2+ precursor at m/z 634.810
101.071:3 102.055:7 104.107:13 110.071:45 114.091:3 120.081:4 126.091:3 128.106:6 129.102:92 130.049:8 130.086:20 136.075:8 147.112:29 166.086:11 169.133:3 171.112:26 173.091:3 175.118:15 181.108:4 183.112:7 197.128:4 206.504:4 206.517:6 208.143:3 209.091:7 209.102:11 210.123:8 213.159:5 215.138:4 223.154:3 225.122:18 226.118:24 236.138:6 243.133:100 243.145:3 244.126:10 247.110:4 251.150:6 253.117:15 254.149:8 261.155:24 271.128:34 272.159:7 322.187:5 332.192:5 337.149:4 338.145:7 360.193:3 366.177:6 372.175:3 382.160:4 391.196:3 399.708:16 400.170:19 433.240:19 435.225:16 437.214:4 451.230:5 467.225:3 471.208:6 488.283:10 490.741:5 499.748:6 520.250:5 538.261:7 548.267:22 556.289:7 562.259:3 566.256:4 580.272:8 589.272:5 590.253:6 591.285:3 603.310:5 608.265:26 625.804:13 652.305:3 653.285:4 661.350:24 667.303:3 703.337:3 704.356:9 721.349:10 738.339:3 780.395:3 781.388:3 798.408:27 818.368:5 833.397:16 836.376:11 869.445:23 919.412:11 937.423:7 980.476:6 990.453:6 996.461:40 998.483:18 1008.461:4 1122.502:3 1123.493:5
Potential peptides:
  (ac)-DLEAHIDTANK: 85%
Elemental formula: C53H85N15O21; Calculated mass: 1267.6044 Da; Bond coverage: 10 of 10; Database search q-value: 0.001; From protein: Myosin-9 (Myh9, Q8VDD5); Taxon: Mus musculus; Residues whose order the peaks leave open: none
Interpreted peaks:
mz,ion
147.11,y(1) +K
261.16,y(2) +N
332.19,y(3) +A
433.24,y(4) +T
548.27,y(5) +D
661.35,y(6) +I
798.41,y(7) +H
399.71,y(7)^2
869.45,y(8) +A
435.23,y(8)^2
998.48,y(9) +E
499.75,y(9)^2
556.29,y(10)^2 +L
271.13,b(2) +(ac)-DL
400.17,b(3) +E
471.21,b(4) +A
608.27,b(5) +H
721.35,b(6) +I
836.38,b(7) +D
937.42,b(8) +T
1008.46,b(9) +A
1122.50,b(10) +N
129.10,y(1)-H2O
130.09,y(1)-NH3
243.15,y(2)-H2O
244.13,y(2)-NH3
780.40,y(7)-H2O
781.39,y(7)-NH3
391.20,y(7)-NH3^2
980.48,y(9)-H2O
490.74,y(9)-H2O^2
253.12,b(2)-H2O
382.16,b(3)-H2O
590.25,b(5)-H2O
703.34,b(6)-H2O
818.37,b(7)-H2O
919.41,b(8)-H2O
990.45,b(9)-H2O
130.05,a(1)
243.13,a(2)
372.18,a(3)
580.27,a(5)
625.80,prec-H2O^2
173.09,int TA
181.11,int AH-CO
209.10,int AH
223.15,int HI-CO
251.15,int HI
322.19,int AHI
338.15,int EAH
366.18,int HID
437.21,int AHID
451.23,int LEAH
467.23,int HIDT
102.06,imm. E
110.07,imm. H

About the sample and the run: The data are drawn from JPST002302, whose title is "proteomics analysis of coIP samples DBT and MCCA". The sample is from Mus musculus. Conditions of this sample: genotype: wild type; treatment: anti-MCCA antibody pull-down. Peptides were generated by digestion with trypsin. Instrument = Q Exactive; fragmentation = HCD.